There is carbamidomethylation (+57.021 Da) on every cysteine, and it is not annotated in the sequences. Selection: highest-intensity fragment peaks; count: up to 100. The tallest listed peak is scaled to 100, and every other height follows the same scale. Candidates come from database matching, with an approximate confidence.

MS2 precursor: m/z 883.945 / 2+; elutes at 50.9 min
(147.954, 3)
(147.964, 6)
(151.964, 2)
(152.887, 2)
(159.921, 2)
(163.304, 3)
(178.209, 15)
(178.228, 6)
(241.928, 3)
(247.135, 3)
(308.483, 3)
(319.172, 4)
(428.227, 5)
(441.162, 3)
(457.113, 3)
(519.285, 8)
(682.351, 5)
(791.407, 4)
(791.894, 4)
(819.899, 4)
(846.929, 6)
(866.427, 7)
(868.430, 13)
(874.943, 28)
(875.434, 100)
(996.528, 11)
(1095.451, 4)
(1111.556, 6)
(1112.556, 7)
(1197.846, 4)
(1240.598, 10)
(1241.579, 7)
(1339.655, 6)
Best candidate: QGK[GG]VEDKWYSLSGR
Confidence: 99%
Intensity explained: 71%; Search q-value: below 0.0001; Neutral mass: 1765.875 Da; Residues whose order the peaks leave open: S10-L11, S12-R14
Ions assigned: 875.434 [precursor-NH3²⁺], 874.943 [precursor-H2O²⁺], 868.430 [y_7], 996.528 [y_8], 1240.598 [y_10], 519.285 [y_5], 1112.556 [y_9+i], 1111.556 [y_9], 1339.655 [y_11], 428.227 [b_3], 682.351 [y_6], 791.407 [y_12²⁺], 819.899 [y_13²⁺], 319.172 [y_3]

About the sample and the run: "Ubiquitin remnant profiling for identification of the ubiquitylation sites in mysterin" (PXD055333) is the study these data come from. This sample is of Homo sapiens origin. Recorded for this sample: strain: HEK293T; material: cells; genotype: mysterin wild type overexpression; extract: K-ε-GG ubiquitin remnant peptide enrichment. The digest was prepared with trypsin. Mass spectrometer: Orbitrap Fusion Lumos. Fragmentation method: HCD.